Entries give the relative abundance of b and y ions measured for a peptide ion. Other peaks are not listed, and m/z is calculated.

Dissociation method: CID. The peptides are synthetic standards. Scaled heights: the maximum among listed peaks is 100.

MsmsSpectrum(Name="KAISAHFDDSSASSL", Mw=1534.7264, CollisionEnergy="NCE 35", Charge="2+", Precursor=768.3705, peaks=[(306.166,3,"y3"),(313.223,5,"b3"),(377.203,1,"y4"),(400.255,3,"b4"),(464.235,3,"y5"),(471.293,11,"b5"),(493.241,1,"b9²⁺"),(533.228,2,"y10²⁺"),(536.757,3,"b10²⁺"),(551.267,6,"y6"),(580.273,11,"b11²⁺"),(608.352,24,"b6"),(612.262,2,"y12²⁺"),(615.791,51,"b12²⁺"),(659.307,100,"b13²⁺"),(666.294,5,"y7"),(668.804,2,"y13²⁺"),(702.823,79,"b14²⁺"),(704.323,11,"y14²⁺"),(755.420,18,"b7"),(781.321,2,"y8"),(870.447,18,"b8"),(928.389,10,"y9"),(985.474,25,"b9"),(1065.448,15,"y10"),(1072.506,11,"b10"),(1136.485,5,"y11"),(1159.538,13,"b11"),(1223.517,12,"y12"),(1230.575,26,"b12"),(1317.607,6,"b13"),(1336.602,4,"y13"),(1407.639,7,"y14")])

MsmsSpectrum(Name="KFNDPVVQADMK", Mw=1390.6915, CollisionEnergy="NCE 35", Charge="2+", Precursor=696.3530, peaks=[(276.171,3,"b2"),(278.153,16,"y2"),(390.214,3,"b3"),(393.180,3,"y3"),(400.719,4,"b7²⁺"),(444.236,1,"y8²⁺"),(464.217,6,"y4"),(501.750,1,"y9²⁺"),(505.241,54,"b4"),(557.780,4,"b10²⁺"),(558.771,1,"y10²⁺"),(592.276,9,"y5"),(602.293,5,"b5"),(623.300,5,"b11²⁺"),(632.306,28,"y11²⁺"),(691.344,1,"y6"),(790.413,3,"y7"),(800.430,10,"b7"),(887.466,100,"y8"),(928.489,4,"b8"),(999.526,3,"b9"),(1002.492,9,"y9"),(1114.553,37,"b10"),(1116.535,14,"y10"),(1245.593,8,"b11"),(1263.604,18,"y11")])

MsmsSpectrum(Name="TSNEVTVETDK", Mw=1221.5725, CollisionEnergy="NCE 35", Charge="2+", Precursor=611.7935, peaks=[(189.087,3,"b2"),(262.140,3,"y2"),(303.130,3,"b3"),(363.187,13,"y3"),(396.211,2,"y7²⁺"),(432.173,23,"b4"),(460.732,2,"y8²⁺"),(492.230,28,"y4"),(517.754,28,"y9²⁺"),(531.241,27,"b5"),(561.270,8,"y10²⁺"),(591.298,24,"y5"),(632.289,6,"b6"),(692.346,100,"y6"),(731.357,8,"b7"),(791.415,58,"y7"),(860.400,7,"b8"),(920.457,18,"y8"),(961.447,4,"b9"),(1034.500,37,"y9"),(1076.474,6,"b10"),(1121.532,2,"y10")])

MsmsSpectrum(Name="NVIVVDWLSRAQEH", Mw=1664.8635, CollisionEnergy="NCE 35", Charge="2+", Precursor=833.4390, peaks=[(285.119,6,"y2"),(327.203,29,"b3"),(413.178,4,"y3"),(426.271,18,"b4"),(484.215,17,"y4"),(513.759,8,"y8²⁺"),(525.340,10,"b5"),(571.273,4,"y9²⁺"),(591.835,2,"b10²⁺"),(620.807,4,"y10²⁺"),(627.354,3,"b11²⁺"),(640.366,35,"b6"),(670.341,25,"y11²⁺"),(691.383,3,"b12²⁺"),(727.348,100,"y6"),(755.904,10,"b13²⁺"),(776.418,8,"y13²⁺"),(840.432,14,"y7"),(939.530,21,"b8"),(1026.512,78,"y8"),(1141.538,47,"y9"),(1182.663,36,"b10"),(1240.607,42,"y10"),(1253.700,28,"b11"),(1339.675,24,"y11"),(1381.759,41,"b12"),(1452.759,6,"y12"),(1510.801,72,"b13")])

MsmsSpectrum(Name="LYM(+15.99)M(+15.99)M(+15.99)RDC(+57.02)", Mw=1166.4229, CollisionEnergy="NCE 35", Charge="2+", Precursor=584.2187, peaks=[(179.048,12,"y1"),(277.155,19,"b2"),(294.075,7,"y2"),(424.190,17,"b3"),(437.685,1,"b6²⁺"),(446.145,100,"y6²⁺"),(450.177,23,"y3"),(495.198,44,"b7²⁺"),(527.677,41,"y7²⁺"),(571.225,16,"b4"),(597.212,19,"y4"),(718.261,4,"b5"),(744.247,55,"y5"),(874.362,12,"b6"),(891.283,83,"y6"),(989.389,24,"b7"),(1054.346,2,"y7")])

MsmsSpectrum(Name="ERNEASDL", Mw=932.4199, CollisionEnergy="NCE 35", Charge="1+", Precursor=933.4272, peaks=[(400.194,1,"b3"),(529.237,6,"b4"),(600.274,1,"b5"),(687.306,4,"b6"),(802.333,100,"b7"),(804.385,29,"y7")])